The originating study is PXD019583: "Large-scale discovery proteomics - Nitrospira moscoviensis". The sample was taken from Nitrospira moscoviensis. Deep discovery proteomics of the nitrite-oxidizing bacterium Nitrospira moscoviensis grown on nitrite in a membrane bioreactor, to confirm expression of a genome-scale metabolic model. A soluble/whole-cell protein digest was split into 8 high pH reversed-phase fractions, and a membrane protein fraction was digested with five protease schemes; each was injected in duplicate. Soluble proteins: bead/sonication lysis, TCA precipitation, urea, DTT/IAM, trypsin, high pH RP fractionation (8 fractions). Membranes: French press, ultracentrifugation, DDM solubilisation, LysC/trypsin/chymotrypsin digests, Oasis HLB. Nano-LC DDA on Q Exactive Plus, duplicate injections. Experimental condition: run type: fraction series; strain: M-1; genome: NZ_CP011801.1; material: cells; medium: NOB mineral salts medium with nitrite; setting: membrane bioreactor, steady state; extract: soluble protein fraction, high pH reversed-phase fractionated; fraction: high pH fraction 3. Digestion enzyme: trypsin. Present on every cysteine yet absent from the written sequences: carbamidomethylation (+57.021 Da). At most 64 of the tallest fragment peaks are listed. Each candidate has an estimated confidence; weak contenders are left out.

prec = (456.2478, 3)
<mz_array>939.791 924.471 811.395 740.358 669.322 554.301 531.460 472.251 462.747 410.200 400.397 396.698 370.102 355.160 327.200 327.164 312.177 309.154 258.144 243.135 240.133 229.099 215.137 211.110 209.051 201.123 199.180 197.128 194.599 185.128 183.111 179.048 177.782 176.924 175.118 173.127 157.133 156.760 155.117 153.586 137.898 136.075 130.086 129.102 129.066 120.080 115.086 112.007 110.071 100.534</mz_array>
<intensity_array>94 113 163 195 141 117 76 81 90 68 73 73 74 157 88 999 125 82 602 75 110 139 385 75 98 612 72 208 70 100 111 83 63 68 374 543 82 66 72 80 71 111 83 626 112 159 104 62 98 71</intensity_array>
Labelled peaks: 175.118 y1 +R; 312.177 y2 +H; 554.301 y4 +LE; 669.322 y5 +D; 740.358 y6 +A; 811.395 y7 +A; 924.471 y8 +L; 462.747 y8^2; 243.135 b2 +EI; 215.137 a2; 110.071 imm. H
Possible sequences: {"EISILAADLEHR": "almost certain"}
Mods: none; Molecular formula: C59H99N17O20; Precursor mass error: -2.7 ppm; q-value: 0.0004; Precursor neutral mass: 1365.722 Da; Order taken from the database: E1-I2, S3-I4, L9-E10